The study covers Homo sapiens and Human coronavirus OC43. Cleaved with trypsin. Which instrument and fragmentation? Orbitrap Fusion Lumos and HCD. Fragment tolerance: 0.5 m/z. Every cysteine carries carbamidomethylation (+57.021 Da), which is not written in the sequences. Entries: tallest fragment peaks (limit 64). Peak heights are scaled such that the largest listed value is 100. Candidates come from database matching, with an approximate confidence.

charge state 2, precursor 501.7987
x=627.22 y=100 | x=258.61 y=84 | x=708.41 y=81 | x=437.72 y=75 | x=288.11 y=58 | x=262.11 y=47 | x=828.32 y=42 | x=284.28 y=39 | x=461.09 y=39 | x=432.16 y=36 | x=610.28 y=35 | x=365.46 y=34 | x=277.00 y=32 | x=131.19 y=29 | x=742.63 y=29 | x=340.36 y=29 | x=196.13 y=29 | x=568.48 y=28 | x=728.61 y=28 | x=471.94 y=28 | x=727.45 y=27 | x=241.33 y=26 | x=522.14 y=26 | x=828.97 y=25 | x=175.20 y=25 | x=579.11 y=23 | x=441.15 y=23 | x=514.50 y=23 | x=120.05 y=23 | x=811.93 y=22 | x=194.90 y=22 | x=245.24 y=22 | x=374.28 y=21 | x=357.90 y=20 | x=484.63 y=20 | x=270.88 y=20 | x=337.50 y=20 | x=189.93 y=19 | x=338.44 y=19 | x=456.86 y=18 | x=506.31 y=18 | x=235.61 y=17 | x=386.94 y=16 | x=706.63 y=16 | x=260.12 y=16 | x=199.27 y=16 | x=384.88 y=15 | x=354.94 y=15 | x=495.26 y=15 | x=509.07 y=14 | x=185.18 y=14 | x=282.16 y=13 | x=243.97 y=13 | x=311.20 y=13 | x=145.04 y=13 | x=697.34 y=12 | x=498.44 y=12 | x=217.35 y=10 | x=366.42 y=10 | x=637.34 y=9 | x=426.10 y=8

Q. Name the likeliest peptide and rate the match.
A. SSSNIILLR
Certainty: near certain

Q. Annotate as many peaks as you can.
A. 175.20 y1 or b2; 243.97 b3-H2O; 262.11 b3; 288.11 y2; 514.50 y4; 627.22 y5; 697.34 b7-H2O; 828.32 y7 or b8

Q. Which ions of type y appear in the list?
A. y2, y4 and y5.

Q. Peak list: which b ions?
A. b3.